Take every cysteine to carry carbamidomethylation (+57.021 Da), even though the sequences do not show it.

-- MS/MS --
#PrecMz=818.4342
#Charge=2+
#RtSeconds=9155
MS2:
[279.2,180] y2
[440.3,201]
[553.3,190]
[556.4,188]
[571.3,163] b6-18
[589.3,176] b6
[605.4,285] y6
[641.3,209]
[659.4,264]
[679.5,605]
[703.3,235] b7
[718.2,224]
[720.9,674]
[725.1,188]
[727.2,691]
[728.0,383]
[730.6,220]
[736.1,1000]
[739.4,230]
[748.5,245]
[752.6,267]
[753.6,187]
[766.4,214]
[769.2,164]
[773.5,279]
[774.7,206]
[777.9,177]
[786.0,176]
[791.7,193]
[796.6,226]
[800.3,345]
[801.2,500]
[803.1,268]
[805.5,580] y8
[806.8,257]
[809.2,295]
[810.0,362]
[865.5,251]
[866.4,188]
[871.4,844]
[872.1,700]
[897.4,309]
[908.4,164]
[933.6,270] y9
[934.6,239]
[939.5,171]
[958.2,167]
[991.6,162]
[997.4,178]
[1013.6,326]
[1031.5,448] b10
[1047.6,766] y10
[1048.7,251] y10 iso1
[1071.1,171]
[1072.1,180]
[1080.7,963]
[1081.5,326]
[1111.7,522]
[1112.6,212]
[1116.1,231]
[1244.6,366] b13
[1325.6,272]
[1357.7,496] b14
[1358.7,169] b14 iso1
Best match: SVDSSINQSIGGVILF (90%)
Molecular formula: C72H118N18O25 | Calculated mass: 1634.8516 Da | Matched intensity: 21% | Source protein: Fructose-bisphosphate aldolase B (ALDOB, P05062) | Protein positions: 65-80 | Species: Homo sapiens | Observed mass: 1634.854 Da | Residues the ladder does not order: S1-I6, S9-I10, G11-V13, L15-F16

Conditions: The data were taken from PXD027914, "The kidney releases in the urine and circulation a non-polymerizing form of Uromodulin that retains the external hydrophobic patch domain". Sample source (organism): Homo sapiens. Sample details: method: Orbitrap Fusion Lumos, chymotrypsin digest, CID. The protease used was chymotrypsin. Dissociation method: CID. Low-resolution MS/MS; allow 0.5 m/z on fragment masses.